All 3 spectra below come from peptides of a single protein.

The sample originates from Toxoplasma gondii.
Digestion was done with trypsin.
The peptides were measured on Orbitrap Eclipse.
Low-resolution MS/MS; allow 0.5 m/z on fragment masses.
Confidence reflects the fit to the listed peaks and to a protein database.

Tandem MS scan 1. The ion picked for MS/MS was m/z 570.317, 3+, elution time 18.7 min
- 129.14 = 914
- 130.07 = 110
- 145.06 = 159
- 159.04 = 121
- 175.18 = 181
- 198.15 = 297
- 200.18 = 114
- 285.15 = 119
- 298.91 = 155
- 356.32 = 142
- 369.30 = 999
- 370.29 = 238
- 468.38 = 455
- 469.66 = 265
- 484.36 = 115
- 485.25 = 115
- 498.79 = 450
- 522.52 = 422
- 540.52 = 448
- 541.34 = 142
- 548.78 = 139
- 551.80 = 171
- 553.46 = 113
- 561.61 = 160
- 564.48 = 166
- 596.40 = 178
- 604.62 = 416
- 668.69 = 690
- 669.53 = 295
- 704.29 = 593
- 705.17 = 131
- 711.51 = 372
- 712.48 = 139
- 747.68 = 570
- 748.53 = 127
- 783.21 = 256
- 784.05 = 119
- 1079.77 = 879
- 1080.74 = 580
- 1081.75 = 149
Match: GSASAGAKPSALDKVPPR
Confidence in the match: 0.99
Interpreted peaks:
- 369.30: y3
- 1079.77: y10
- 668.69: y13²⁺
- 704.29: y14²⁺
- 1080.74: y10+i
- 747.68: y15²⁺
- 468.38: y4
- 498.79: y15³⁺
- 540.52: y10²⁺
- 522.52: y16³⁺
- 604.62: y11²⁺
- 711.51: y6
- 198.15: b3-H2O
- 469.66: y14³⁺
- 783.21: y16²⁺
- 370.29: y3+i
- 175.18: y1
- 596.40: y5
- 564.48: precursor-H2O³⁺
- 145.06: b2
- 298.91: y5²⁺
- 356.32: y6²⁺ or b5-H2O
- 712.48: y6+i
- 285.15: b4-H2O
- 484.36: b7-H2O

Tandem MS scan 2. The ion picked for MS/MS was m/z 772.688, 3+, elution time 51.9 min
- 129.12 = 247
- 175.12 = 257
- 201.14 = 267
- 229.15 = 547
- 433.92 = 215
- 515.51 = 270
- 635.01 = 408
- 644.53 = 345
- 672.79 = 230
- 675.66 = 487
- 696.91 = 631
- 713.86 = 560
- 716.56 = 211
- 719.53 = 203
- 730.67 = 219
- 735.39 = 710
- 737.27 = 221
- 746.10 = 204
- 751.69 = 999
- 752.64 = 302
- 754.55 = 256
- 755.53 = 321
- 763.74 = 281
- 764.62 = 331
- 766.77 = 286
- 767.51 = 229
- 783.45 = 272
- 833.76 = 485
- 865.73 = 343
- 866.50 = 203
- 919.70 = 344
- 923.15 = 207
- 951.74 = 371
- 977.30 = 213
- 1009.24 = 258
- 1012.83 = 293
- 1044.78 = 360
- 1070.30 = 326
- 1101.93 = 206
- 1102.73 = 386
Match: IDADGDGKLSEADVM[+15.9949]AFM[+15.9949]KDR
Confidence in the match: 0.99
Interpreted peaks:
- 735.39: y20³⁺
- 696.91: y19³⁺
- 229.15: b2
- 635.01: y17³⁺
- 951.74: y17²⁺
- 1044.78: y19²⁺
- 644.53: b13²⁺
- 865.73: y15²⁺
- 766.77: precursor-H2O³⁺
- 783.45: y6
- 515.51: y8²⁺
- 201.14: a2
- 1009.24: y18²⁺
- 175.12: y1
- 672.79: y11²⁺
- 767.51: b15²⁺
- 716.56: y12²⁺
- 923.15: y16²⁺
- 1101.93: y20²⁺

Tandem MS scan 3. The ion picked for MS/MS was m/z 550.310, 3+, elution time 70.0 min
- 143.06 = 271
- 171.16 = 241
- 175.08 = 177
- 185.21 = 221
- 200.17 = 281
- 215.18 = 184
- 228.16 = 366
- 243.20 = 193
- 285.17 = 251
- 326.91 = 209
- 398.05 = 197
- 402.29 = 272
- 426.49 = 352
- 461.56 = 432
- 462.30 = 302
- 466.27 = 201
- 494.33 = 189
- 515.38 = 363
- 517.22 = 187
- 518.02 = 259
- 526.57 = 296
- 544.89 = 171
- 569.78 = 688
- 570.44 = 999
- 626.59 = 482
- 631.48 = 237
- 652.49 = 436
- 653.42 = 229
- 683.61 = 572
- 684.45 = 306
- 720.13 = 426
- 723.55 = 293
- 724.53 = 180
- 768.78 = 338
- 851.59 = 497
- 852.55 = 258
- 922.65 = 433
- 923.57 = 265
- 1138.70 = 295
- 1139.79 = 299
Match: LGLNLSEAGAAHLLNR
Confidence in the match: 0.99
Interpreted peaks:
- 569.78: y11²⁺
- 683.61: y13²⁺
- 851.59: y8
- 626.59: y12²⁺
- 652.49: y5
- 922.65: y9
- 461.56: y9²⁺
- 515.38: y4
- 426.49: y8²⁺
- 768.78: y15²⁺
- 526.57: y10²⁺
- 1138.70: y11
- 723.55: y6
- 402.29: y3
- 923.57: y9+i
- 852.55: y8+i
- 171.16: b2
- 653.42: y5+i
- 326.91: y5²⁺
- 398.05: y7²⁺
- 724.53: y6+i
- 175.08: y1

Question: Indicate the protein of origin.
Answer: Calmodulin (CAM1, A0A125YXA6).

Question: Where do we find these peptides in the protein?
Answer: GSASAGAKPSALDKVPPR (5-22), IDADGDGKLSEADVMAFMKDR (37-57), LGLNLSEAGAAHLLNR (139-154).

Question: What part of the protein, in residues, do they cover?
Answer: 31% (55 of 179 residues).